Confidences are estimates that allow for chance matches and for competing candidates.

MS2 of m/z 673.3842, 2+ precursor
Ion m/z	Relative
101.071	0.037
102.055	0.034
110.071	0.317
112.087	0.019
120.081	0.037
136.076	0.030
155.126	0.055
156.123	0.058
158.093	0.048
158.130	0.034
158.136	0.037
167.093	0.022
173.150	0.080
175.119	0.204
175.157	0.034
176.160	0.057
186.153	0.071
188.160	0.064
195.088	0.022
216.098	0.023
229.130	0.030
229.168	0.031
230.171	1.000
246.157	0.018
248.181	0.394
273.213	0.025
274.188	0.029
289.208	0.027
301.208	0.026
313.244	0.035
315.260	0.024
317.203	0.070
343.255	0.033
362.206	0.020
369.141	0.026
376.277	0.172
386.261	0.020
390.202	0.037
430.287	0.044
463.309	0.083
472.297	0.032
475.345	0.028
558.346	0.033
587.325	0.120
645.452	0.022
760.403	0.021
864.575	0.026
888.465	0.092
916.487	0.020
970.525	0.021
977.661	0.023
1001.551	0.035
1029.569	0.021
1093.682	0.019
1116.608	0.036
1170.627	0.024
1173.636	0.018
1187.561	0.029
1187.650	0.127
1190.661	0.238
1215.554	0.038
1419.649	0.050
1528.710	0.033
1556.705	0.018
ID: (tmt)-SLQDSQLVAR
Estimated probability: 0.90
Molecular formula: C54[13C]4H101N16[15N]O19
Intensity explained: 38%
Backbone bonds with an ion: 8 of 9
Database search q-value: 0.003
Protein: Sphingosine-1-phosphate phosphatase 2 (SGPP2, Q8IWX5)
Location: 7-16
Order taken from the database: D4-S5
Peak annotations:
175.119  y1
246.157  y2
916.487  y8
1029.569  y9
317.203  b1
430.287  b2
558.346  b3
760.403  b5
888.465  b6
1001.551  b7
158.093  y1-17
229.130  y2-17
289.208  a1
101.071  Imm-Q
112.087  Imm-R-17
230.171  intact tag

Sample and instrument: The sample analysed here came from Homo sapiens. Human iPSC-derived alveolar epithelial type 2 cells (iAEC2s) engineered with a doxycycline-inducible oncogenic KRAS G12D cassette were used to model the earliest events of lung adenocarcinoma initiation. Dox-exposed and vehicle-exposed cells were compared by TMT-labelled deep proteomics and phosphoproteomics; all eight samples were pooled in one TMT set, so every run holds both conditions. Recorded for this sample: strain: iPSC line with NKX2-1 GFP and SFTPC tdTomato reporters; material: iPSC-derived alveolar epithelial type 2 cells; genotype: doxycycline-inducible KRAS G12D in AAVS1; extract: whole proteome; tmt mix: doxycycline vs vehicle. The digesting enzyme was trypsin. The mass spectrometer used for acquisition was Q Exactive HF-X. Fragment peaks have been charge-reduced to 1+ wherever their charge could be determined.